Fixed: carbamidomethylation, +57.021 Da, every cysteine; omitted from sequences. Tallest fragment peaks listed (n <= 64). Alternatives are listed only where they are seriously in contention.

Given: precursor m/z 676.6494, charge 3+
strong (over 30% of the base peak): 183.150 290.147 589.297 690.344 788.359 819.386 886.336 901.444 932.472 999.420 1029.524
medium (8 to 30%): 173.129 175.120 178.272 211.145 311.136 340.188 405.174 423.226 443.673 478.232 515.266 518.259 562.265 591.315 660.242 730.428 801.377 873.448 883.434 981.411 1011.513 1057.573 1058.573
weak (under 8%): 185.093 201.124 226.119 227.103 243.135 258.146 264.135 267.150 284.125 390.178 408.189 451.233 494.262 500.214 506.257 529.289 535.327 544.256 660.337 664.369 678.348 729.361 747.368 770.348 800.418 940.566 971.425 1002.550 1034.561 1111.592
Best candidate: SPGS(ph)PPGPELPIETALDDR
Assignment confidence: 0.70
Other candidates: S(ph)PGSPPGPELPIETALDDR (prob. 0.25)
The doubt is over which residue is modified.
Observed mass: 2026.926 Da
Peak identities, taking the likeliest candidate: 819.386 y7, 1029.524 y9, 901.444 b10-H3PO4, 690.344 y6, 183.150 internal-LP-CO, 290.147 y2, 886.336 b9, 788.359 b9-H3PO4, 932.472 y8, 589.297 y5, 999.420 b10, 518.259 y4, 175.120 y1, 340.188 internal-PEL, 211.145 internal-LP, 515.266 y9++, 562.265 b7-H3PO4, 660.242 b7, 801.377 y7-H2O, 478.232 internal-PPGPE, 405.174 y3, 591.315 internal-PPGPEL, 311.136 b4-H3PO4, 1011.513 y9-H2O, 873.448 y17-H3PO4++, 981.411 b10-H2O, 227.103 internal-PE, 408.189 b5-H3PO4, 1111.592 b12-H3PO4, 506.257 y9-H2O++, 284.125 internal-GPE, 185.093 b2, 971.425 a10, 494.262 internal-PGPEL, 243.135 internal-EL

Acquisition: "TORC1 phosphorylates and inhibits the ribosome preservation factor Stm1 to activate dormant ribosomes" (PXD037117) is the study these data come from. Species listed for the study: Saccharomyces cerevisiae and Homo sapiens. Experimental condition: extract: phosphopeptides (Fe(III)-IMAC enrichment). Measurements were performed with Orbitrap Fusion Lumos as the instrument.